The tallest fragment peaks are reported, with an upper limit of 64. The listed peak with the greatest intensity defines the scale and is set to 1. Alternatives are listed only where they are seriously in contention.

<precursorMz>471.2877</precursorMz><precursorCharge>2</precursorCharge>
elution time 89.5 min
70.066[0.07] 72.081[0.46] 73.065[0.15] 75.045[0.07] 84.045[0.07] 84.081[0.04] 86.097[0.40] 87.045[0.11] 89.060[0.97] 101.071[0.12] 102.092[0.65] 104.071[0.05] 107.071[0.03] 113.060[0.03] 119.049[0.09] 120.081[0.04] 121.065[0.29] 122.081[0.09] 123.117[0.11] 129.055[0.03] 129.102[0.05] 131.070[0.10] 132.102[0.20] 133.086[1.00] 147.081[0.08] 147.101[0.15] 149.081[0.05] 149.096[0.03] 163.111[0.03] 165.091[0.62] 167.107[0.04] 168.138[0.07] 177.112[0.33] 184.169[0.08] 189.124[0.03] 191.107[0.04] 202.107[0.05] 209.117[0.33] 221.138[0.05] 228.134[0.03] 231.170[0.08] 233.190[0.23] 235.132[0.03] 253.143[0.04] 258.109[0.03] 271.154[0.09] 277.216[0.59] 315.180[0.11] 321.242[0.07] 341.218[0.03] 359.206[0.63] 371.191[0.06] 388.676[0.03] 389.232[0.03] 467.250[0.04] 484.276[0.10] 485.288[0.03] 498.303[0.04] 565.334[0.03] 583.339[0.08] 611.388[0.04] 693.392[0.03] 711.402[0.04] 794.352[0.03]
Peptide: QEILVQVI (confidence 95%)
PTMs: none
Chemical formula: C43H76N10O13
Calculated monoisotopic mass: 940.5593 Da
Precursor error: +1.6 ppm
Explained intensity: 18%
Bonds covered: 6 of 7
Source protein: Integrin alpha-L (ITGAL, P20701)
Protein positions: 1027-1034
Organism: Homo sapiens
Labelled peaks: 72.081 -> imm V | 84.045 -> imm E-18 | 86.097 -> imm L/I | 101.071 -> a1 | 132.102 -> y1 | 231.170 -> y2 | 258.109 -> b2 | 341.218 -> y3-18 | 371.191 -> b3 | 467.250 -> b4-17 | 484.276 -> b4 | 565.334 -> b5-18 | 583.339 -> b5 | 693.392 -> b6-18 | 711.402 -> b6

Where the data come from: Sample source (organism): Homo sapiens. The workflow contained no protease digestion step. Fragment spectra were generated by HCD and measured on Q Exactive.